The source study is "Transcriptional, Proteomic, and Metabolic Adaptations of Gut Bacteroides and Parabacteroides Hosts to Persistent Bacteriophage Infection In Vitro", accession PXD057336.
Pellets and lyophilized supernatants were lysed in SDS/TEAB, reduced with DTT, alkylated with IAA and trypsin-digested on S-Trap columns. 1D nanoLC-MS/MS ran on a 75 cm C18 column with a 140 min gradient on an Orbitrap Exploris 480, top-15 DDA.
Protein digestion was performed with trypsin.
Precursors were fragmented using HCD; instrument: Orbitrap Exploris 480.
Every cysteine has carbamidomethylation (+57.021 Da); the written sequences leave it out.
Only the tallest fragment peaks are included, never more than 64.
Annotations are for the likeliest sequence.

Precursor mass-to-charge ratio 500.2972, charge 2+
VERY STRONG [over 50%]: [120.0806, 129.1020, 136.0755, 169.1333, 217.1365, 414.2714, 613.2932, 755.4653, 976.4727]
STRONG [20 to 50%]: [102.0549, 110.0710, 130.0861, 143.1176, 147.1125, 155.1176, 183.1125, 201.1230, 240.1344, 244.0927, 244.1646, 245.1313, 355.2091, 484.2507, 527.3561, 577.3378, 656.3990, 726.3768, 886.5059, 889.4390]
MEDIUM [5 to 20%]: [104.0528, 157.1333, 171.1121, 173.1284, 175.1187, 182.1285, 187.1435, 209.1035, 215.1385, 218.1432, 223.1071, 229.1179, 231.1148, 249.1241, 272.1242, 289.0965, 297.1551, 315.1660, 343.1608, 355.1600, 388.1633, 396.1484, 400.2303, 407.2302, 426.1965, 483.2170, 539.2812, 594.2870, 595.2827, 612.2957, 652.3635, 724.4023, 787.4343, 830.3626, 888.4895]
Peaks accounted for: {"a2": 217.1365, "y7": 755.4653, "y4": 414.2714, "y1-H2O": 129.1020, "y1": 147.1125, "b2": 245.1313, "y8": 886.5059, "y6": 656.3990, "y1-NH3": 130.0861, "imm. E": 102.0549, "y5": 527.3561, "imm. M": 104.0528}
Sequence: IMVELPGIK
Confidence in the match: very strong, 99%
Not ruled out: none
PTMs: none | Chemical formula: C46H82N10O12S | Share of listed intensity explained: 29% | Bonds covered: 6 of 8 | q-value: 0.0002 | Precursor neutral mass: 998.580 Da | Stretches of unproven order: P6-I8